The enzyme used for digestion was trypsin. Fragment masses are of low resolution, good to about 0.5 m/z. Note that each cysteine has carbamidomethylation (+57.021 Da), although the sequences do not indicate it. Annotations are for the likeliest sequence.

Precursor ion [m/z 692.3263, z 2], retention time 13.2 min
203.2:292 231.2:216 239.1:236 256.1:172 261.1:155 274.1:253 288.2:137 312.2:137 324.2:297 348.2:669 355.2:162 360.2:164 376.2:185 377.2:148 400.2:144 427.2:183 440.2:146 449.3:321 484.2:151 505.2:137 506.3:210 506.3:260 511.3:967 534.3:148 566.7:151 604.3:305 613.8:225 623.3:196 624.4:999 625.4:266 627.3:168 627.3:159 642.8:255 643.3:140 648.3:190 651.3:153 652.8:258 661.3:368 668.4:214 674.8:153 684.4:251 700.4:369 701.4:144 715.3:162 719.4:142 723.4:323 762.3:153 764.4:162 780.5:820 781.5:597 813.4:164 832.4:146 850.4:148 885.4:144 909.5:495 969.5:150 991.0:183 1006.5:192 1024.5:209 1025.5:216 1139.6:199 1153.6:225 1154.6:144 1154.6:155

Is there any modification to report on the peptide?
The answer is no.

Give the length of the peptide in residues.
13 residues long.

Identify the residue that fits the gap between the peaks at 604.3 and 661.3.
The match is glycine (G): gap 57.0, residue mass 57.0.

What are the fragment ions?
624.4 (y6); 511.3 (y5); 780.5 (y8); 348.2 (y4); 909.5 (y9); 661.3 (b6); 723.4 (y7); 604.3 (b5); 203.2 (a2); 625.4 (y6 M+1); 642.8 (y12^2+); 274.1 (y3-NH3); 1153.6 (y11); 231.2 (b2); 1024.5 (y10); 1006.5 (y10-H2O); 360.2 (b3); 1154.6 (y11 M+1)

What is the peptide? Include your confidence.
VMEDEGVLYGGSK (prob. 99%)

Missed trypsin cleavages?
No site was missed.